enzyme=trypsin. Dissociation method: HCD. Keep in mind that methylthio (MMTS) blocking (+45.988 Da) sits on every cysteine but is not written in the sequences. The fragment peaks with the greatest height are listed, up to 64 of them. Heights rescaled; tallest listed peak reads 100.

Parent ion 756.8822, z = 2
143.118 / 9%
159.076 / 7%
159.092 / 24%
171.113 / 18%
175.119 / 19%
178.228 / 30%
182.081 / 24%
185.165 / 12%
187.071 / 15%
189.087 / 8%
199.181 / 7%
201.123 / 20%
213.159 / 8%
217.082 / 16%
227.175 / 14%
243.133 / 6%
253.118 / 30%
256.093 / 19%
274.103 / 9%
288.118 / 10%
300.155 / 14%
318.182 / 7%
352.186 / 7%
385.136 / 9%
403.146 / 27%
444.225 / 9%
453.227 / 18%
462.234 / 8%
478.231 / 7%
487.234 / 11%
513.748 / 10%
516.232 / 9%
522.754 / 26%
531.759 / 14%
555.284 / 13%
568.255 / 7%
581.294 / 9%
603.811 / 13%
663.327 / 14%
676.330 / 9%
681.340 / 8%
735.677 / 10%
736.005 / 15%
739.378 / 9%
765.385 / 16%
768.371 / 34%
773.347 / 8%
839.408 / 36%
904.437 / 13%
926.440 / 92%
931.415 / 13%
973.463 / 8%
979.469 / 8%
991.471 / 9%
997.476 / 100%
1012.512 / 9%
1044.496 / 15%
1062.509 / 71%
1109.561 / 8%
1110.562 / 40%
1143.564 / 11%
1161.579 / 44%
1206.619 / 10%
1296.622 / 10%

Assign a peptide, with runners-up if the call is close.
EGFDKVDISAVVAY
ID confidence: secure, 98%
Other possibilities: none

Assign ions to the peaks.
[(159.08, "a2"), (182.08, "y1"), (187.07, "b2"), (253.12, "y2"), (352.19, "y3"), (487.23, "b9-18(2+)"), (522.75, "b10-18(2+)"), (531.76, "b10(2+)"), (581.29, "b11(2+)"), (676.33, "b6"), (773.35, "b7-18"), (904.44, "b8"), (973.46, "b9-18"), (991.47, "b9"), (1044.50, "b10-18"), (1062.51, "b10"), (1143.56, "b11-18"), (1161.58, "b11")]